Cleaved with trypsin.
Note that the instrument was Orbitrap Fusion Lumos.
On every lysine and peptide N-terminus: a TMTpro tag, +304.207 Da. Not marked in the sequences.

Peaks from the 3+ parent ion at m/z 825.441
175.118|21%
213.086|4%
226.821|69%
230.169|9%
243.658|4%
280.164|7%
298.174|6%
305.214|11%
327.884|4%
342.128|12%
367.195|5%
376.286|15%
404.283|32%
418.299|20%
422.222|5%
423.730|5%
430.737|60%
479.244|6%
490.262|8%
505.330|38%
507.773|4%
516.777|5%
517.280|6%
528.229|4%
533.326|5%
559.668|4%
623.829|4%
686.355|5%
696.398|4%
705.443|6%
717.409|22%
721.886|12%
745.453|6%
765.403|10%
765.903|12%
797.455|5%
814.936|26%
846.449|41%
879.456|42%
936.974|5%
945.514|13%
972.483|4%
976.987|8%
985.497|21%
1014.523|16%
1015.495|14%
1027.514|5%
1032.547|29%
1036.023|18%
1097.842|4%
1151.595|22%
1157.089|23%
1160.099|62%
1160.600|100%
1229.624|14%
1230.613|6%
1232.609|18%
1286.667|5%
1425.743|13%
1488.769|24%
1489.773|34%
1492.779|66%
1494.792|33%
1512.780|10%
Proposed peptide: VTPDEVSPVTLGDNLTSNRR (confidence 0.99)
Explained intensity: 48%; Cleavages seen: 10 of 19; Stretches of unproven order: P8-V9, T10-D13, N14-R19
Marked peaks:
175.118|21% <y1>
213.086|4% <internal-PD>
226.821|69% <unassigned>
230.169|9% <unassigned>
243.658|4% <unassigned>
280.164|7% <internal-PVT-H2O>
298.174|6% <internal-PVT>
305.214|11% <intact tag>
327.884|4% <unassigned>
342.128|12% <internal-PDE>
367.195|5% <unassigned>
376.286|15% <a1>
404.283|32% <b1>
418.299|20% <unassigned>
422.222|5% <y7-NH3^2>
423.730|5% <unassigned>
430.737|60% <y7^2>
479.244|6% <y8-H2O^2>
490.262|8% <unassigned>
505.330|38% <b2>
507.773|4% <unassigned>
516.777|5% <unassigned>
517.280|6% <unassigned>
528.229|4% <internal-PDEVS>
533.326|5% <unassigned>
559.668|4% <unassigned>
623.829|4% <y11^2>
686.355|5% <unassigned>
696.398|4% <unassigned>
705.443|6% <unassigned>
717.409|22% <b4>
721.886|12% <y13^2>
745.453|6% <unassigned>
765.403|10% <y14^2>
765.903|12% <y14^2 13C>
797.455|5% <unassigned>
814.936|26% <y15^2>
846.449|41% <b5>
879.456|42% <y16^2>
936.974|5% <y17^2>
945.514|13% <b6>
972.483|4% <unassigned>
976.987|8% <y18-NH3^2>
985.497|21% <y18^2>
1014.523|16% <unassigned>
1015.495|14% <y9-NH3>
1027.514|5% <y19-NH3^2>
1032.547|29% <b7>
1036.023|18% <y19^2>
1097.842|4% <unassigned>
1151.595|22% <unassigned>
1157.089|23% <unassigned>
1160.099|62% <unassigned>
1160.600|100% <unassigned>
1229.624|14% <y11-NH3>
1230.613|6% <unassigned>
1232.609|18% <unassigned>
1286.667|5% <unassigned>
1425.743|13% <y13-NH3>
1488.769|24% <unassigned>
1489.773|34% <unassigned>
1492.779|66% <unassigned>
1494.792|33% <unassigned>
1512.780|10% <y14-NH3>